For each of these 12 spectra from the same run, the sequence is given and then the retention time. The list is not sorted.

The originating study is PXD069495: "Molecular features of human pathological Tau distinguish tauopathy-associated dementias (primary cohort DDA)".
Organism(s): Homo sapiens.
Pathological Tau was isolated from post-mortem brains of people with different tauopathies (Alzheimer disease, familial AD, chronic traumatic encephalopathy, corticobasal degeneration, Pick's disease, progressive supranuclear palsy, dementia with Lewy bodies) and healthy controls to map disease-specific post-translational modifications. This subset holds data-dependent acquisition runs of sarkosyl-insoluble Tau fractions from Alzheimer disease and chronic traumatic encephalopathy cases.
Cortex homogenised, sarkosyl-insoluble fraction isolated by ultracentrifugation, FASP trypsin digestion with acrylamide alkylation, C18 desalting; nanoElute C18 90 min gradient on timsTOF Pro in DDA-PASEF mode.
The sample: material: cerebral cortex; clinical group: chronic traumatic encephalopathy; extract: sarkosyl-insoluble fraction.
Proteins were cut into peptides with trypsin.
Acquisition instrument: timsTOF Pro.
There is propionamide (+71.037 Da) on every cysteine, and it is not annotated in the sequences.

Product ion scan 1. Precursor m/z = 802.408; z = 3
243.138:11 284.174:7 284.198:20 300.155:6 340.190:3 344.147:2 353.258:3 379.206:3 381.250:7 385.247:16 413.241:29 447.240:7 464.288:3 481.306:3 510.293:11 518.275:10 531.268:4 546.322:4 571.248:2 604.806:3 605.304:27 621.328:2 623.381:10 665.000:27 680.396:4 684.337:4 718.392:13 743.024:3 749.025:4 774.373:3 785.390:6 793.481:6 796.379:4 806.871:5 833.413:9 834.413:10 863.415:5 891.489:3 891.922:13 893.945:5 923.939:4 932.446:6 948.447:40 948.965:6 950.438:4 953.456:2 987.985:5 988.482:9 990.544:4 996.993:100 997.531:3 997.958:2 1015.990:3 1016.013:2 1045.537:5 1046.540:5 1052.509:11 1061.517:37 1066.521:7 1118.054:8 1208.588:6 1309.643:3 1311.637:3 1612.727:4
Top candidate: GLLEPLGLECTFIDDISAYHK
Match confidence: very strong
Fragment assignments: 284.174 [y2], 447.240 [y3], 518.275 [y4], 605.304 [y5], 718.392 [y6], 833.413 [y7], 948.447 [y8], 1061.517 [y9], 531.268 [y9^2+], 1208.588 [y10], 604.806 [y10^2+], 1309.643 [y11], 1612.727 [y13], 806.871 [y13^2+], 863.415 [y14^2+], 891.922 [y15^2+], 996.993 [y17^2+], 1118.054 [y19^2+], 284.198 [b3], 413.241 [b4], 510.293 [b5], 623.381 [b6], 680.396 [b7], 793.481 [b8], 987.985 [y17-H2O^2+], 988.482 [y17-NH3^2+], 1052.509 [y18-H2O^2+], 385.247 [a4], 300.155 [int. GLE], 340.190 [int. LEP], 344.147 [int. IDD], 381.250 [int. PLGL], 684.337 [int. PLGLEC], 834.413 [y7 iso1]
RT: 100.6 min

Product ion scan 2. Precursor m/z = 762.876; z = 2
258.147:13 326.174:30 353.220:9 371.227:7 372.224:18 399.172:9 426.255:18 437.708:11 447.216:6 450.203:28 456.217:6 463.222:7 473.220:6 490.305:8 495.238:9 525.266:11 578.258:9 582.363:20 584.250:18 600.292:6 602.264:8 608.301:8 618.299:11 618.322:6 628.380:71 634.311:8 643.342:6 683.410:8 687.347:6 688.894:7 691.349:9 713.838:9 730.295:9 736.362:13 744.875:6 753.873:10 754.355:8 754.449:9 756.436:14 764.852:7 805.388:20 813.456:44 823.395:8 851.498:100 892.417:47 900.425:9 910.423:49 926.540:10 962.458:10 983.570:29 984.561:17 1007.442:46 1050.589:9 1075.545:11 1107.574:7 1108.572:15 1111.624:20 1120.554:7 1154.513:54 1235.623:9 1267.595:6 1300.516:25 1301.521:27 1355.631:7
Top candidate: VASLFDSNQICEK
Match confidence: very strong
Fragment assignments: 450.203 [y3], 691.349 [y5], 805.388 [y6], 892.417 [y7], 1007.442 [y8], 1154.513 [y9], 1267.595 [y10], 634.311 [y10^2+], 258.147 [b3], 371.227 [b4], 962.458 [b9], 1075.545 [b10], 437.708 [y7-H2O^2+], 353.220 [b4-H2O], 753.873 [precursor-H2O^2+], 754.355 [precursor-NH3^2+], 463.222 [int. SLFD]
RT: 52.5 min

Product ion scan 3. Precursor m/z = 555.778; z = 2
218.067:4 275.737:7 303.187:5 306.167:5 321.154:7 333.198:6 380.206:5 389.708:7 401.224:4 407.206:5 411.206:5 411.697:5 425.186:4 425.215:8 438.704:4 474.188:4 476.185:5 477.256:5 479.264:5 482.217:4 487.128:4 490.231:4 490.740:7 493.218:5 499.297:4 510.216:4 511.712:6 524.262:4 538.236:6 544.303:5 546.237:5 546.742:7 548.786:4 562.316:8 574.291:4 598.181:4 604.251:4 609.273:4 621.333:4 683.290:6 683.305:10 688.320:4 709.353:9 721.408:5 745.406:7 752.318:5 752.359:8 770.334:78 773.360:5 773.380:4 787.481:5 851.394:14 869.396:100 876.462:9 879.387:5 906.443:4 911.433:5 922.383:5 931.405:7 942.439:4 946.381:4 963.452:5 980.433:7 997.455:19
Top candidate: IQVSEESYR
Match confidence: very strong
Fragment assignments: 425.215 [y3], 683.305 [y5], 770.334 [y6], 869.396 [y7], 997.455 [y8], 773.360 [b7], 321.154 [y2-NH3], 407.206 [y3-H2O], 752.318 [y6-H2O], 851.394 [y7-H2O], 980.433 [y8-NH3], 490.231 [y8-H2O^2+]
RT: 26.0 min

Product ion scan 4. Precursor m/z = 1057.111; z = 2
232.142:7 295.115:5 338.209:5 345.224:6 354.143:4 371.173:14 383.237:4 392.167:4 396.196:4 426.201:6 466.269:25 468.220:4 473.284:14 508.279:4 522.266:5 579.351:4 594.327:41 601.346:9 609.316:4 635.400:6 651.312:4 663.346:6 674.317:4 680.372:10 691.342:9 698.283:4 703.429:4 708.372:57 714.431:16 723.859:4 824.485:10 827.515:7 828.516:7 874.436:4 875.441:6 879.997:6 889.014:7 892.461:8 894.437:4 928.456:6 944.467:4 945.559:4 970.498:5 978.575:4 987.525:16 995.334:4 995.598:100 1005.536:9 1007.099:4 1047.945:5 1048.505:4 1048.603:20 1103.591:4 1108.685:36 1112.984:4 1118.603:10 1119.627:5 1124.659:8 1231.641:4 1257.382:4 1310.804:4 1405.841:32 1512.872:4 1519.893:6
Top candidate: (-17.03)-QIIQQNPSLLPALLQQIGR
Match confidence: very strong
Fragment assignments: 232.142 [y2], 345.224 [y3], 473.284 [y4], 601.346 [y5], 714.431 [y6], 827.515 [y7], 995.598 [y9], 1108.685 [y10], 1405.841 [y13], 703.429 [y13^2+], 1519.893 [y14], 824.485 [y15^2+], 338.209 [b3], 466.269 [b4], 594.327 [b5], 708.372 [b6], 892.461 [b8], 1005.536 [b9], 1118.603 [b10], 1512.872 [b14], 978.575 [y9-NH3], 879.997 [y16-NH3^2+], 691.342 [b6-NH3], 874.436 [b8-H2O], 875.441 [b8-NH3], 987.525 [b9-H2O], 680.372 [a6], 1048.603 [precursor-NH3^2+], 468.220 [int. QQNP], 579.351 [int. PSLLPA], 828.516 [y7 iso1]
RT: 101.7 min

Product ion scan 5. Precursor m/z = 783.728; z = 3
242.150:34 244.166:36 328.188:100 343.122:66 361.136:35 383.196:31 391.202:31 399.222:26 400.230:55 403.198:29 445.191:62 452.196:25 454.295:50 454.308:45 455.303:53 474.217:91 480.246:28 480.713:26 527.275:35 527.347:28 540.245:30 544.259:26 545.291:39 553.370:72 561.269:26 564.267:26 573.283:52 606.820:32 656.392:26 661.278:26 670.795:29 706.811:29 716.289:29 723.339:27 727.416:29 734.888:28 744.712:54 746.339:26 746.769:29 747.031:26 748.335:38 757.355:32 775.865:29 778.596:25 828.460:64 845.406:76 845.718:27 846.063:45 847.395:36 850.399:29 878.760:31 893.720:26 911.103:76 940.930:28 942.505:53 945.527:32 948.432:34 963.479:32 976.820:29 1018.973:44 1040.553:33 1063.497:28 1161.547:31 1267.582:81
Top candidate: DSTGLVNYLTDDLNTCVPLPK
Match confidence: very strong
Fragment assignments: 244.166 [y2], 454.308 [y4], 553.370 [y5], 727.416 [y6], 828.460 [y7], 942.505 [y8], 361.136 [b4], 474.217 [b5], 573.283 [b6], 850.399 [b8], 963.479 [b9], 343.122 [b4-H2O], 1161.547 [b11-H2O], 545.291 [a6], 445.191 [int. LTDD]
RT: 96.8 min

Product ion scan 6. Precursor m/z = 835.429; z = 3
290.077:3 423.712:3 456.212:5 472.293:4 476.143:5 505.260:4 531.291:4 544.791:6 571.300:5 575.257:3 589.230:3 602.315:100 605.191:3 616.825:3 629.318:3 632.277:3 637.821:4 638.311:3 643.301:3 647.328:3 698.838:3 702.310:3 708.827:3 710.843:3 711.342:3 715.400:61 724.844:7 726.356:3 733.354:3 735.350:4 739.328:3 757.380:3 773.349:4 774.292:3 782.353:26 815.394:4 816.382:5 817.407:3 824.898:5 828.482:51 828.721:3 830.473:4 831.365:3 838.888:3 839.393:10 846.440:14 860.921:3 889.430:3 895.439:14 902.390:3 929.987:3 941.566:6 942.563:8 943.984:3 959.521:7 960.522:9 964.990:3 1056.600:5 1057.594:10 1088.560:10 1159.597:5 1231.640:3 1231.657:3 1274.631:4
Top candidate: AKPYEGSILEADCDILIPAASEK
Match confidence: very strong
Fragment assignments: 505.260 [y5], 602.315 [y6], 715.400 [y7], 828.482 [y8], 941.566 [y9], 1056.600 [y10], 929.987 [y17^2+], 733.354 [b7], 846.440 [b8], 959.521 [b9], 1088.560 [b10], 544.791 [b10^2+], 1159.597 [b11], 1274.631 [b12], 637.821 [b12^2+], 724.844 [b13^2+], 782.353 [b14^2+], 838.888 [b15^2+], 895.439 [b16^2+], 571.300 [b11-H2O^2+], 773.349 [b14-H2O^2+], 456.212 [int. PAASE], 476.143 [int. ADCD]
RT: 80.5 min

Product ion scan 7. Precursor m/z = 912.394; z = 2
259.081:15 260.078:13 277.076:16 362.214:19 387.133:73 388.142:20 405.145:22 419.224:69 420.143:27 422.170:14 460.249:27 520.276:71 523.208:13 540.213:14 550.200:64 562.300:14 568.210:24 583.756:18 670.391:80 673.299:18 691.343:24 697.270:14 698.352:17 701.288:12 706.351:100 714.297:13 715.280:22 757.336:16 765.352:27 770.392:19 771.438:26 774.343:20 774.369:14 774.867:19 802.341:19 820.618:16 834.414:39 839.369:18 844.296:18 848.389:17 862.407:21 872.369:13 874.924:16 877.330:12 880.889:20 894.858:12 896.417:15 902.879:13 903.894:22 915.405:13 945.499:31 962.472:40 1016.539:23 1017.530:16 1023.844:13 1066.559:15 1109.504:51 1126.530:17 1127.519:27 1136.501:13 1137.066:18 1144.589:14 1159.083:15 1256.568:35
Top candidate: EM(+15.99)QYFM(+15.99)QQWTGTNK
Match confidence: very strong
Fragment assignments: 419.224 [y4], 520.276 [y5], 706.351 [y6], 834.414 [y7], 962.472 [y8], 1109.504 [y9], 1256.568 [y10], 774.343 [y12^2+], 405.145 [b3], 568.210 [b4], 715.280 [b5], 765.352 [y12-H2O^2+], 839.369 [y13-NH3^2+], 387.133 [b3-H2O], 550.200 [b4-H2O], 697.270 [b5-H2O], 844.296 [b6-H2O], 540.213 [a4], 903.894 [precursor-NH3^2+]
RT: 45.5 min

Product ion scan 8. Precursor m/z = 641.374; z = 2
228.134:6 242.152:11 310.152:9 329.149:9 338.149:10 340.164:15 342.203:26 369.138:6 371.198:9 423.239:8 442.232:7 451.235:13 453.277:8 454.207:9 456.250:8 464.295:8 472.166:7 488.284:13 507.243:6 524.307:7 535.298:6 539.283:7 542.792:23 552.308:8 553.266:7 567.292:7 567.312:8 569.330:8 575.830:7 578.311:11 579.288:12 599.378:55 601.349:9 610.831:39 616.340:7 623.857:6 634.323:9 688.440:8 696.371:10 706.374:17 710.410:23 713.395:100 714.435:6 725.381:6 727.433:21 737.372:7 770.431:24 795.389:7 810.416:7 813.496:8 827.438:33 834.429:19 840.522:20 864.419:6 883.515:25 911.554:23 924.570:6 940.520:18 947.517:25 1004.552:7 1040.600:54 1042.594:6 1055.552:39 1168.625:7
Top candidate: LQEALQPILEK
Match confidence: very strong
Fragment assignments: 599.378 [y5], 727.433 [y6], 840.522 [y7], 911.554 [y8], 1040.600 [y9], 242.152 [b2], 371.198 [b3], 442.232 [b4], 710.410 [y6-NH3], 575.830 [y10-H2O^2+], 329.149 [int. QEA]
RT: 54.2 min

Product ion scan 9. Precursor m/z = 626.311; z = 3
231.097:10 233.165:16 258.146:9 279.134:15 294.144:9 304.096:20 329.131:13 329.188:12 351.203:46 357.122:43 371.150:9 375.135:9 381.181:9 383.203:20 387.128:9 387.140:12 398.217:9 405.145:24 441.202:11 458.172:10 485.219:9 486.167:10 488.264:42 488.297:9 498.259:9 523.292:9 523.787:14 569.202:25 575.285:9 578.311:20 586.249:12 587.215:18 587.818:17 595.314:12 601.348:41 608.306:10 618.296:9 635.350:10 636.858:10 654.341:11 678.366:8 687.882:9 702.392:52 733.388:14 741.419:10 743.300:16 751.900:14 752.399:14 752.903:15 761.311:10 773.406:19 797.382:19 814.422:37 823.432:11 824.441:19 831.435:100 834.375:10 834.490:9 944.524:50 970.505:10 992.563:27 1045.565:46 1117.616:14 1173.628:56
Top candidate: EACETVGATLETLHFGK
Match confidence: very strong
Fragment assignments: 351.203 [y3], 488.264 [y4], 601.348 [y5], 702.392 [y6], 831.435 [y7], 944.524 [y8], 1045.565 [y9], 523.292 [y9^2+], 1173.628 [y11], 636.858 [y12^2+], 751.900 [y14^2+], 375.135 [b3], 761.311 [b7], 814.422 [y7-NH3], 578.311 [y11-H2O^2+], 678.366 [y13-H2O^2+], 357.122 [b3-H2O], 486.167 [b4-H2O], 587.215 [b5-H2O], 743.300 [b7-H2O], 231.097 [int. ET], 258.146 [int. TVG], 304.096 [int. CE], 398.217 [int. LHF], 405.145 [int. CET], 752.399 [y14^2+ iso1], 752.903 [y14^2+ iso2]
RT: 65.9 min

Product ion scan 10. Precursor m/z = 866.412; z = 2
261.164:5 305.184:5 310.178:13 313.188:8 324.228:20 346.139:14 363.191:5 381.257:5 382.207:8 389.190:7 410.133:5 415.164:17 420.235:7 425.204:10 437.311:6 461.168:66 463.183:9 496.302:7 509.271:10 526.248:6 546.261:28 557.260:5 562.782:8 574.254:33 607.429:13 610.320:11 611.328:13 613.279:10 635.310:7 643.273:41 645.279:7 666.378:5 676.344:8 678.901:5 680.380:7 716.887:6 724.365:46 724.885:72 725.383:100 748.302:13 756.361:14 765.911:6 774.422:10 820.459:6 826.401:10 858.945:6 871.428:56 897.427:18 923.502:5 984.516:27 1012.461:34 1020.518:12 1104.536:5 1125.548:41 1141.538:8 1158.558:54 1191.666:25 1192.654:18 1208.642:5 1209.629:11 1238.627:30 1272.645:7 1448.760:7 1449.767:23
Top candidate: (-17.03)-QYADICLFNTAQYK
Match confidence: very strong
Fragment assignments: 310.178 [y2], 509.271 [y4], 610.320 [y5], 724.365 [y6], 871.428 [y7], 984.516 [y8], 1158.558 [y9], 346.139 [b3], 461.168 [b4], 574.254 [b5], 748.302 [b6], 1141.538 [y9-NH3]
Likely co-fragmented peptide: AIVPILLDANVSTYDK [z=2] - 425.204 [y3], 526.248 [y4], 826.401 [y7], 897.427 [y8], 1012.461 [y9], 1125.548 [y10], 1238.627 [y11], 1448.760 [y13]
RT: 87.2 min

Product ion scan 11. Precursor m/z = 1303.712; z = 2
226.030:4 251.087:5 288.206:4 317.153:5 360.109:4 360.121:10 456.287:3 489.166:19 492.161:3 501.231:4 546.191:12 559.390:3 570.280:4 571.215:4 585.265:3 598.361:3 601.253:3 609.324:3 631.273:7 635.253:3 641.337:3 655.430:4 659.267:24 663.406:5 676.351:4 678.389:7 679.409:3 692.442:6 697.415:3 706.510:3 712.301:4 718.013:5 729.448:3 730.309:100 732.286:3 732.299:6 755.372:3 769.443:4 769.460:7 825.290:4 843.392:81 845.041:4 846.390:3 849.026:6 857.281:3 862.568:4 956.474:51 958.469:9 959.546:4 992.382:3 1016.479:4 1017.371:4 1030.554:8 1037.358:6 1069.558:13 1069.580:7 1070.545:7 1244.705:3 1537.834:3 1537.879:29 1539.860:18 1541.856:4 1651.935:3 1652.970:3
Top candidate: (+42.01)-MDAEGLALLLPPVTLAALVDSWLR
Match confidence: very strong
Fragment assignments: 288.206 [y2], 676.351 [y5], 959.546 [y8], 1030.554 [y9], 1244.705 [y11], 1537.879 [y14], 769.443 [y14^2+], 360.121 [b3], 489.166 [b4], 546.191 [b5], 659.267 [b6], 730.309 [b7], 843.392 [b8], 956.474 [b9], 1069.558 [b10], 712.301 [b7-H2O], 631.273 [a6]
RT: 108.0 min

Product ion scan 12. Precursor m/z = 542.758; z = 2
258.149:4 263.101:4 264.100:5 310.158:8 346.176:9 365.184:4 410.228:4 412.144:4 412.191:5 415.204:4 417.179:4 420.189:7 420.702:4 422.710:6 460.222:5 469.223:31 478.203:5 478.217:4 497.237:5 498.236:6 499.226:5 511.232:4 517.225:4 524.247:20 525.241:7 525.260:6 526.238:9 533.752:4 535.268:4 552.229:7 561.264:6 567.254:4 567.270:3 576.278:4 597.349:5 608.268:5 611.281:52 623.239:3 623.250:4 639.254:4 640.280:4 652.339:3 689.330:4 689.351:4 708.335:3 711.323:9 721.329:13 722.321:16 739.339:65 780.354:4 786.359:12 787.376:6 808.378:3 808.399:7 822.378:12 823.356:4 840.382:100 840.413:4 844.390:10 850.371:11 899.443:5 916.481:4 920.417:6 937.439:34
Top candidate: FPTQSSFDR
Match confidence: very strong
Fragment assignments: 524.247 [y4], 611.281 [y5], 739.339 [y6], 840.382 [y7], 420.702 [y7^2+], 937.439 [y8], 469.223 [y8^2+], 346.176 [b3], 561.264 [b5], 420.189 [y3-NH3], 721.329 [y6-H2O], 722.321 [y6-NH3], 822.378 [y7-H2O], 823.356 [y7-NH3], 920.417 [y8-NH3], 460.222 [y8-H2O^2+], 533.752 [precursor-H2O^2+], 263.101 [int. FD]
RT: 32.9 min